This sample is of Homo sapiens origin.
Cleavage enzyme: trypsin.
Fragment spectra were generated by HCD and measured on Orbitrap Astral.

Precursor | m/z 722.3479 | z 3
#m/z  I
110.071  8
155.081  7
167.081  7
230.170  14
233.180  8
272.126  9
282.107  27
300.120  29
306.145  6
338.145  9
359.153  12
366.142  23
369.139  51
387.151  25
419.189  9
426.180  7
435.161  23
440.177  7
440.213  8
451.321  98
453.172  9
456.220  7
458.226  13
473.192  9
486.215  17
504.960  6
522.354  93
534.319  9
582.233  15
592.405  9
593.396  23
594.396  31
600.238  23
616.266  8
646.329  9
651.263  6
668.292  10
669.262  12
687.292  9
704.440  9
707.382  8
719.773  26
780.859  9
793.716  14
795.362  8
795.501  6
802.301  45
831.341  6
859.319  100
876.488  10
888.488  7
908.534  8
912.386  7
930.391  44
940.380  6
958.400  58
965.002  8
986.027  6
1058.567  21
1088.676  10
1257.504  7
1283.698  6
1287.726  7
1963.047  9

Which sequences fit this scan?
(ac)-ADHSFSDGVPSDSVEAAK(tmtpro) (99%)

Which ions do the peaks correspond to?
b8 at 859.319, y1 at 451.321, y2 at 522.354, b9 at 958.400, b7 at 802.301, a9 at 930.391, internal PSD at 300.120, internal PSD-H2O at 282.107, internal PSDS at 387.151, y3 at 593.396, b4-H2O at 435.161, b3 at 366.142, b5 at 600.238, b5-H2O at 582.233, b6-H2O at 669.262, y16^3 at 646.329, b4 at 453.172, y4-H2O at 704.440, a3 at 338.145, internal DGV at 272.126, y6 at 908.534, immonium H at 110.071, b12 at 1257.504, b9-H2O at 940.380